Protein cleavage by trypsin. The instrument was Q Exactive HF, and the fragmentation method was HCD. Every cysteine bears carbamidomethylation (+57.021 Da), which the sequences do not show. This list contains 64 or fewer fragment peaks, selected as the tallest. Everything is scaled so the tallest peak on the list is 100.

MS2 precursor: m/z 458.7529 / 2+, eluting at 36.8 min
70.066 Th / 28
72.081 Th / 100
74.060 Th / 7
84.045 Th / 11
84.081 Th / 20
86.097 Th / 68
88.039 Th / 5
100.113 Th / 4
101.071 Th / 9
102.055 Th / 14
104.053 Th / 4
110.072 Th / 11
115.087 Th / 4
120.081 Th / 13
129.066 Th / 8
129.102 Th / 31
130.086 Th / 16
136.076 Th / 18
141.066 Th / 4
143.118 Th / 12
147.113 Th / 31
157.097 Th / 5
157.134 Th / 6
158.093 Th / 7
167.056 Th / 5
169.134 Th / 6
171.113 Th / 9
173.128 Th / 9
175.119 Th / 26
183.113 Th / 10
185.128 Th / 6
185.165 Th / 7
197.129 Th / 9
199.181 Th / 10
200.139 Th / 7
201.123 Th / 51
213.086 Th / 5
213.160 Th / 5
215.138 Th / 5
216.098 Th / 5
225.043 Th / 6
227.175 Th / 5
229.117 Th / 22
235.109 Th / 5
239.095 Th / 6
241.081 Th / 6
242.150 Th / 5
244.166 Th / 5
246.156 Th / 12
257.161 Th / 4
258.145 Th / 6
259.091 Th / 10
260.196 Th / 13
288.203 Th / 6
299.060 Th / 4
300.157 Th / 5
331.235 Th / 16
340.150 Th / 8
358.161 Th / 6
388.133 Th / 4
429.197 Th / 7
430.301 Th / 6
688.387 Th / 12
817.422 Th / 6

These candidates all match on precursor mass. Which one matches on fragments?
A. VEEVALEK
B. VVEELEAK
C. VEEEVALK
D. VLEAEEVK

C fits best. The number of matched b and y ions is 5 for A, 2 for B, 8 for C and 3 for D.

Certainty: 99%
Matched peaks: 72.081 = imm V | 84.045 = imm E-H2O | 84.081 = imm K-NH3 | 86.097 = imm L/I | 102.055 = imm E | 129.102 = y1-H2O | 130.086 = y1-NH3 | 143.118 = internal VA-CO | 147.113 = y1 | 157.134 = internal AL-CO | 171.113 = internal VA | 185.128 = internal AL | 201.123 = a2 | 229.117 = b2 | 241.081 = internal EE-H2O | 259.091 = internal EE | 260.196 = y2 | 300.157 = internal EVA | 331.235 = y3 | 340.150 = b3-H2O | 358.161 = b3 | 388.133 = internal EEE | 429.197 = internal EEVA | 430.301 = y4 | 688.387 = y6 | 817.422 = y7